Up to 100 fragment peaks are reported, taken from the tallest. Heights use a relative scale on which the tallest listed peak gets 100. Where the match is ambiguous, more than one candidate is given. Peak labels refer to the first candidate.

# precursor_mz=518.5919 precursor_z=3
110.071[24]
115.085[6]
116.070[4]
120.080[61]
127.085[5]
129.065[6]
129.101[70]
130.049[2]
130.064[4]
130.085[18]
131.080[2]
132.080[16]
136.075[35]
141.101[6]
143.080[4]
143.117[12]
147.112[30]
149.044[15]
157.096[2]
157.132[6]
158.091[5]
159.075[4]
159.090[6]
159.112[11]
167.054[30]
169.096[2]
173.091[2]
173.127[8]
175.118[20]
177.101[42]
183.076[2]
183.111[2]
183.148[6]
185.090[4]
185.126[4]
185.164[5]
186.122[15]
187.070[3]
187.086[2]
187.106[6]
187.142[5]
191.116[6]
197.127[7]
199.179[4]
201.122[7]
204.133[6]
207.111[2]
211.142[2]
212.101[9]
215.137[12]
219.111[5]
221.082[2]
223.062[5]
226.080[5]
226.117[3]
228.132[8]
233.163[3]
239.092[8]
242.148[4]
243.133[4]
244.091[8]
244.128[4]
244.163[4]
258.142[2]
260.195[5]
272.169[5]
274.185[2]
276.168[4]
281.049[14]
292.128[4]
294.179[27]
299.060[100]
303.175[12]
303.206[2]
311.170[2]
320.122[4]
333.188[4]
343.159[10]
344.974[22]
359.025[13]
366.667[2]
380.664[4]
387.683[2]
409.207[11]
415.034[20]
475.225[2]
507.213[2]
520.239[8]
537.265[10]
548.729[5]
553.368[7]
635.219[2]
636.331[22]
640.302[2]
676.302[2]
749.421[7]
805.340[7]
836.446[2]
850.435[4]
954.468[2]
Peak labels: y1 +K = 147.112 | y2 +F = 294.179 | y3 +D = 409.207 | y4 +Q = 537.265 | y5 +V = 636.331 | y6 +I = 749.421 | b2 +(cam)-FD = 320.122 | b5 +KNN = 676.302 | b6 +E = 805.340 | y1-18 = 129.101 | y1-17 = 130.085 | y2-18 = 276.168 | y4-17 = 520.239 | a1 = 177.101 | a2 = 292.128 | internal-VQD = 343.159 | immonium F = 120.080
Assignment: (cam)-FDKNNEIVQDFK, probability 60%; FD(cam)KNNEIVQDFK, probability 10%
These differ only in where the modification sits.
Neutral mass: 1552.754 Da

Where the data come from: The sample comes from Phaeodactylum tricornutum. Protein digestion was performed with trypsin. The spectra were recorded on Q Exactive Plus.